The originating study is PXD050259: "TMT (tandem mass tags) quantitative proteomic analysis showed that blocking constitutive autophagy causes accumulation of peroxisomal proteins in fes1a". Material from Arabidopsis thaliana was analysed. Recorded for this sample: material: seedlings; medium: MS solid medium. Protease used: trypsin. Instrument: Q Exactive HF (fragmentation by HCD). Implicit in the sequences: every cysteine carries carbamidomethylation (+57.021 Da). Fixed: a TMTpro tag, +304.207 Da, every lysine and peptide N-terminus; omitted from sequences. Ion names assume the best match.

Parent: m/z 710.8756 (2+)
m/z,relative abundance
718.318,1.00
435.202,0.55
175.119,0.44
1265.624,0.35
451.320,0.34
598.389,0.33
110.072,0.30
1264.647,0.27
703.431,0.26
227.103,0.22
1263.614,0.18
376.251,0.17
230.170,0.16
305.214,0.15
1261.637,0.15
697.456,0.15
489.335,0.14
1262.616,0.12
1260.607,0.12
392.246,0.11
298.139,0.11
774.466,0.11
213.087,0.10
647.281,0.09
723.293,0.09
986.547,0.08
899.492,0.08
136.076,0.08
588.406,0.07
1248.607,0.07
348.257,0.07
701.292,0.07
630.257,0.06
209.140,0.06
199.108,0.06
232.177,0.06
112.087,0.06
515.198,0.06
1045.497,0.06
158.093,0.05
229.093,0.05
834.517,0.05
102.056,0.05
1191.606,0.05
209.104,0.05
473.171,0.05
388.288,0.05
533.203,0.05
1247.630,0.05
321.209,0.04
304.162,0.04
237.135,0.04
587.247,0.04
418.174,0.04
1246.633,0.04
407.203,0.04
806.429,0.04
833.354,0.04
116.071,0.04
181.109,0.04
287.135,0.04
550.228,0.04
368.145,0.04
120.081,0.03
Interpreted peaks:
y1 175.12
y2 304.16
y3 435.20
y4 550.23
y5 647.28
y6 718.32
y9 1045.50
b1 376.25
b2 489.34
b3 588.41
b4 703.43
b5 774.47
b7 986.55
b9 1246.63
y1-NH3 158.09
y2-NH3 287.14
y3-NH3 418.17
y4-NH3 533.20
y5-NH3 630.26
y6-NH3 701.29
a1 348.26
internal PD 213.09
internal PDME 473.17
imm(E) 102.06
imm(R-NH3) 112.09
whole tag 305.21
b9 M+1 1247.63
Candidates:
1. ALVDAPDMER | 99%
Mass error: +1.0 ppm
Neutral mass: 1419.737 Da
Order taken from the database: none